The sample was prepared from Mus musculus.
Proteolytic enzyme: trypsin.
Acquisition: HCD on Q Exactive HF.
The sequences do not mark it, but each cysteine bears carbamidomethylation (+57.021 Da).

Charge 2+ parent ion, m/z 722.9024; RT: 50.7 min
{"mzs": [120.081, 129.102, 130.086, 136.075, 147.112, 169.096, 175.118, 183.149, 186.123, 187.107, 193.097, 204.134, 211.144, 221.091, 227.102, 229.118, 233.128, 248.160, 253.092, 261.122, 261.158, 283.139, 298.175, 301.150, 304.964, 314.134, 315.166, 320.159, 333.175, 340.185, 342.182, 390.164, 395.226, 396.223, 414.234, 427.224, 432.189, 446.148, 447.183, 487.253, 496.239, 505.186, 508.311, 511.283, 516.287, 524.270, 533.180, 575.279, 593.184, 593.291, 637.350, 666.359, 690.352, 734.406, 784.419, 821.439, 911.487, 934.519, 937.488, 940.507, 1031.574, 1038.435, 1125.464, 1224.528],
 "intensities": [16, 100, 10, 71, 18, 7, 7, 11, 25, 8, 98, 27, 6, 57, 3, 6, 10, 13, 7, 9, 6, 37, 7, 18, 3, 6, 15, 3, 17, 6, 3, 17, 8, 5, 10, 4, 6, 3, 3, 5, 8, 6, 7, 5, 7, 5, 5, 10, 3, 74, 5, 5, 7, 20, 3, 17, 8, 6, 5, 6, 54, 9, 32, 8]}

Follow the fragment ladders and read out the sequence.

The precursor appears at m/z 722.9024 with charge 2+; its neutral mass is 1443.790 Da.

Reading from the C-terminal end, the y series starts at water plus a proton (19.018):
y1 147.112: +128.094 = K
y2 248.160: +101.048 = T
y3 395.226: +147.066 = F
y4 508.311: +113.085 = L/I
y5 637.350: +129.039 = E
y6 734.406: +97.056 = P
y7 821.439: +87.033 = S
y8 934.519: +113.080 = L/I
y9 1031.574: +97.055 = P
Delta (MH+ - last y): 413.22 = a stretch that the mass alone does not identify

b series from the N-terminal end, starting value H+ (1.007):
b2 229.118: +228.111 = a gap consistent with D + L/I, or E + V, or M + P
b4 414.234: +185.116 = a gap consistent with G + K
b5 511.283: +97.049 = P
b? 937.488: +426.205 = a stretch that the mass alone does not identify

Partial sequence: <gap 228.111><gap 185.116>PLSPELFTK. L stands for leucine or isoleucine, which have the same mass.

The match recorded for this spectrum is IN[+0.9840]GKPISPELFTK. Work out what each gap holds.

The gap of 228.111 is IN[+0.9840], calculated 228.111.
The gap of 185.116 is GK, calculated 185.116.
Whole peptide: calculated 1443.797 Da, measured 1443.790.

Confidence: confident
Peaks accounted for:
- y1 +K, 147.112
- y2 +T, 248.160
- y3 +F, 395.226
- y4 +L, 508.311
- y5 +E, 637.350
- y6 +P, 734.406
- y7 +S, 821.439
- y8 +I, 934.519
- y9 +P, 1031.574
- y9++, 516.287
- y12++ +N[+0.9840]GK, 666.359
- b2 +IN[+0.9840], 229.118
- b4 +GK, 414.234
- b5 +P, 511.283
- b9, 937.488
- y1-H2O, 129.102
- y1-NH3, 130.086
- b4-H2O, 396.223
- internal PIS, 298.175
- internal N[+0.9840]GK, 301.150
- internal SPE, 314.134
- internal PEL, 340.185
- internal PELF, 487.253
- internal PISPE, 524.270
- imm. F, 120.081